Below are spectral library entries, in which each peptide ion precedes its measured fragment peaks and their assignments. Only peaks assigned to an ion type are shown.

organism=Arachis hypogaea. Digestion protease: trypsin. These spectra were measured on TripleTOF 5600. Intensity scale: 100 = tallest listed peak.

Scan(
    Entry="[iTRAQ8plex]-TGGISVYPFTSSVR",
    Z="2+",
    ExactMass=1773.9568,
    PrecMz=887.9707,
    x=[175.12,406.26,463.28,520.30,605.40,633.39,702.40,793.43,801.46,819.50,982.55,1255.69,1369.70],
    relInt=[57,43,32,71,67,76,48,70,40,61,100,74,78],
    ann=["y1","b1","b2","b3","a4","b4","b5-18","y7","b6-18","b6","b7","y11","y13"]
)
ID confidence: confident, 99%

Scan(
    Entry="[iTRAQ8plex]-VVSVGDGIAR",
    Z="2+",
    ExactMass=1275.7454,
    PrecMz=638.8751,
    x=[175.12,229.13,376.28,404.27,416.26,503.35,590.39,774.41,861.48,873.47,918.52,1276.75],
    relInt=[13,6,8,20,25,10,7,11,9,10,8,100],
    ann=["y1","y2-17","a1","b1","y4","b2","b3","y8","b6","y9","b7","p"]
)
ID confidence: confident, 99%

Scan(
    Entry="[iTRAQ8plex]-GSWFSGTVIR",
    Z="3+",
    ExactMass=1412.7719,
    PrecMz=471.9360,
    x=[158.09,159.09,175.12,271.17,288.20,305.21,362.23,387.27,421.27,431.26,449.27,488.31,545.34,607.35,614.37,617.34,632.37,635.36],
    relInt=[17,100,61,17,15,14,58,13,29,32,64,8,29,43,20,22,26,41],
    ann=["y1-17","imm. W","y1","y2-17","y2","cleaved tag","b1","y3","a2","b2-18","b2","y4","y5","a3","y6-18","b3-18","y6","b3"]
)
ID confidence: confident, 99%

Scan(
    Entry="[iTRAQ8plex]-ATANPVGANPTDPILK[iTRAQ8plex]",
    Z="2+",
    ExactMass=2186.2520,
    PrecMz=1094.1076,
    x=[305.21,376.25,428.18,439.23,477.30,530.33,564.40,634.39,662.38,774.54,1085.13,1201.71,1298.68,1329.75,1413.74],
    relInt=[13,16,8,9,20,8,20,18,48,100,33,9,8,17,44],
    ann=["cleaved tag","b1","int NPTD","int PVGAN","b2","b3-18","y2","a4","b4","y4","p-18(2+)","y8","b11","y10","b12"]
)
ID confidence: confident, 99%

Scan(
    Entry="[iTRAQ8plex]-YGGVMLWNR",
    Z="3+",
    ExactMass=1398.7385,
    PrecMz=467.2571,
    x=[104.05,136.07,159.09,175.12,272.13,289.16,300.17,440.28,458.21,475.24,525.29,554.33,582.31,588.32,681.38,702.35,719.36,812.43],
    relInt=[33,69,90,71,33,28,14,36,28,100,57,12,68,82,47,12,89,25],
    ann=["imm. M","imm. Y","imm. W","y1","y2-17","y2","int LW","a1","y3-17","y3","b2","a3","b3","y4","b4","y5-17","y5","b5"]
)
ID confidence: confident, 99%